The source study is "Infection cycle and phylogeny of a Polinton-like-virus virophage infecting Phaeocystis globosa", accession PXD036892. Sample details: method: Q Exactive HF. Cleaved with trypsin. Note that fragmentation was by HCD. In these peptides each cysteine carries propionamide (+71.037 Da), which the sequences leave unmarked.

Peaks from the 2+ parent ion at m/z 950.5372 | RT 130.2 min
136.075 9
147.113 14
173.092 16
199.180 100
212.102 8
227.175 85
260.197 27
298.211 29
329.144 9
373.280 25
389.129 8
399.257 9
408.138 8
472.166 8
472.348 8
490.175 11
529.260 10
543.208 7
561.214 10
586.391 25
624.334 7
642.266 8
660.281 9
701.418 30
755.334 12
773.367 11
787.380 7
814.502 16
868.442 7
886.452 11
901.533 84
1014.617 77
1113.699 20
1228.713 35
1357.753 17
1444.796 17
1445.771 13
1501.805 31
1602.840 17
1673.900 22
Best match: LIATGSEDVLSIDNVILK
Confidence: confident, 99%
Modifications: none
Formula: C84H146N20O29
Bonds covered: 16 of 17
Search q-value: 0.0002
Source protein: Small ribosomal subunit protein uS3c (rps3, A0A891ZMS3)
Observed mass: 1899.060 Da
Stretches of unproven order: none
Assignments:
* 147.113 = y1
* 173.092 = AT internal
* 199.180 = a2
* 227.175 = b2
* 260.197 = y2
* 298.211 = b3
* 329.144 = DNV internal
* 373.280 = y3
* 389.129 = GSED internal
* 399.257 = b4
* 472.348 = y4
* 586.391 = y5
* 701.418 = y6
* 787.380 = b8
* 814.502 = y7
* 868.442 = b9-18
* 886.452 = b9
* 901.533 = y8
* 1014.617 = y9
* 1228.713 = y11
* 1357.753 = y12
* 1444.796 = y13
* 1501.805 = y14
* 1673.900 = y16